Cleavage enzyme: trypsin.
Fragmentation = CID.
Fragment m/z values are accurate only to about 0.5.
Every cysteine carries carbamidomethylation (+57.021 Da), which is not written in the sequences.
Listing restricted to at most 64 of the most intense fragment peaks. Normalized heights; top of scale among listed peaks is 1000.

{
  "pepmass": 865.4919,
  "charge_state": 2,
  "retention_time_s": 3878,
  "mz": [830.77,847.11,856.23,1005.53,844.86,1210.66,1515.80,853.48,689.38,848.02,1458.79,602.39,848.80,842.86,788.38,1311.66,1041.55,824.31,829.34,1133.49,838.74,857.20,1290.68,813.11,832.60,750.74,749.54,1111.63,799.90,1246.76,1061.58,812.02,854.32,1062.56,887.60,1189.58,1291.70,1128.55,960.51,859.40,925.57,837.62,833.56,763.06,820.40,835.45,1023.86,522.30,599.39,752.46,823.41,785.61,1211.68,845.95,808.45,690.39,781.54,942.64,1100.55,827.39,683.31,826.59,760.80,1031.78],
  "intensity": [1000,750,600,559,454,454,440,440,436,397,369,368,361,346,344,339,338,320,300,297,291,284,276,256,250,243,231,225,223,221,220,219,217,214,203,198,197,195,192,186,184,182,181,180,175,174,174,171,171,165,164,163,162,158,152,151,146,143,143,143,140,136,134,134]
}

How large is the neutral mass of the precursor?
The m/z less the proton mass (1.00728), all multiplied by 2, is 1728.969 Da.

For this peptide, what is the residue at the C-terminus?
R, that is, arginine.

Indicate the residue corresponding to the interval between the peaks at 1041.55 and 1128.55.
The spacing of 87.00 matches serine (S), whose residue mass is 87.03.

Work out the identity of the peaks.
y6: 602.39
y7: 689.38
y8: 788.38
y9: 859.40
y10: 960.51
y11: 1061.58
y13: 1189.58
y14: 1290.68
b11: 1041.55
b12: 1128.55
b8-18: 752.46
b9-18: 853.48
b10-17: 925.57
b12-17: 1111.63
b15-18: 1311.66
p-18^2: 856.23
y7 M+1: 690.39
b9-18 M+1: 854.32
y14 M+1: 1291.70

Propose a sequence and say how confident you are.
LNLVTGATTAVSGGSILR
Certainty: 99%

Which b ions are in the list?
b11 and b12.